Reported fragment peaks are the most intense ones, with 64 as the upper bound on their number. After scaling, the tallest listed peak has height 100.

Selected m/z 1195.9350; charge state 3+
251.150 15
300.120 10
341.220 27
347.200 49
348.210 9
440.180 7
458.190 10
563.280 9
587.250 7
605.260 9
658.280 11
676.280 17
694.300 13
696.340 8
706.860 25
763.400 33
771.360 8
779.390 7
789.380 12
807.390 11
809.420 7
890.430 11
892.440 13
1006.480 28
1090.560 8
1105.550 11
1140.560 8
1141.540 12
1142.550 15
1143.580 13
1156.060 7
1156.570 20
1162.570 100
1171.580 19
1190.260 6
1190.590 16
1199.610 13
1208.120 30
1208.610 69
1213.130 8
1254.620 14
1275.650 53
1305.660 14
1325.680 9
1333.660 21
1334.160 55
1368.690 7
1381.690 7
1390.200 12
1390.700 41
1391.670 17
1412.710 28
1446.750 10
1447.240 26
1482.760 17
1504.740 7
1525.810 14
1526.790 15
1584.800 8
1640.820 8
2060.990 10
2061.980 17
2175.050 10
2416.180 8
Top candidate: STETGFALLGGHPSFLTTQDIHLGVNESLTDTAR [highly likely]
Chemical formula: C156H245N43O54
Intensity explained: 67%
Cleavages seen: 15 of 33
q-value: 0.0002
From protein: Ornithine transcarbamylase, mitochondrial (Otc, P00481)
Residues: 96-129
Organism: Rattus norvegicus
Neutral mass: 3584.783 Da
Termini: one end was not made by the enzyme
What each peak is: 251.150 is internal IH; 300.120 is b3-H2O; 341.220 is internal LLGG; 347.200 is y3; 458.190 is b5-H2O; 563.280 is y5; 605.260 is b6-H2O; 694.300 is b7; 706.860 is y13^2+; 763.400 is y7; 779.390 is a8; 789.380 is b8-H2O; 807.390 is b8; 892.440 is y8; 1006.480 is y9; 1105.550 is y10; 1143.580 is a12; 1156.060 is b22^2+; 1156.570 is b22^2+ iso1; 1162.570 is y11; 1171.580 is b12; 1190.260 is parent-NH3^3+; 1190.590 is parent-NH3^3+ iso1; 1199.610 is y22-NH3^2+; 1208.120 is y22^2+; 1275.650 is y12; 1333.660 is y25^2+; 1334.160 is y25^2+ iso1; 1381.690 is y26-NH3^2+; 1390.200 is y26^2+; 1412.710 is y13; 1446.750 is y27^2+; 1447.240 is y27^2+ iso1; 1525.810 is y14; 1640.820 is y15; 2060.990 is b20; 2061.980 is b20 iso1

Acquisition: The analysed material came from Rattus norvegicus. Proteins were proteolysed with trypsin. MS/MS acquired on Q Exactive HF-X.